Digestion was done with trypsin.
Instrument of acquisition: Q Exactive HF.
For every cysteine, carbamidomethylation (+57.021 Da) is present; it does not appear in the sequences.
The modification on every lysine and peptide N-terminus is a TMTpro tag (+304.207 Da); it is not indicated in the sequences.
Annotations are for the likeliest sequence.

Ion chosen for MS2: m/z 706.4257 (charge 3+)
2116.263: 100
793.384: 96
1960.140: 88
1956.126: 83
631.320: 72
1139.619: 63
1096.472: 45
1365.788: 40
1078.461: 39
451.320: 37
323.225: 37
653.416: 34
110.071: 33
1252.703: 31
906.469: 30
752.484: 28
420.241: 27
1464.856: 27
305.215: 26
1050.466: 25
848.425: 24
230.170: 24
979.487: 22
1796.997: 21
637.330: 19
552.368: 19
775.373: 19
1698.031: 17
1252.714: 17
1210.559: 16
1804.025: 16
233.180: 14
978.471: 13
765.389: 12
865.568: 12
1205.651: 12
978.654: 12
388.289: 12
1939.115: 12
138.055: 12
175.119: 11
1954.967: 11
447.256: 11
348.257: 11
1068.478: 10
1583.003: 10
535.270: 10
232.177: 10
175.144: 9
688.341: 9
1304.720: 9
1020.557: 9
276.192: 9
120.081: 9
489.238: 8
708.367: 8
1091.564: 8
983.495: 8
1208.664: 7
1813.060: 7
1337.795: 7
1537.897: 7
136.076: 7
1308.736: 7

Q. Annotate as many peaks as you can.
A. y1 (451.320), y2 (552.368), y3 (653.416), y4 (752.484), y5 (865.568), y6 (978.654), y9 (1583.003), y10 (1698.031), b1 (420.241), b2 (535.270), b5 (1139.619), b6 (1252.703), b7 (1365.788), b8 (1464.856), a7 (1337.795), cleaved tag (305.215)

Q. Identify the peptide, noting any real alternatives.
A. N(deam)DKGDIIVTTK, 99%

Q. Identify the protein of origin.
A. Exocyst complex component 2 (Exoc2, O54921), residues 69 to 79.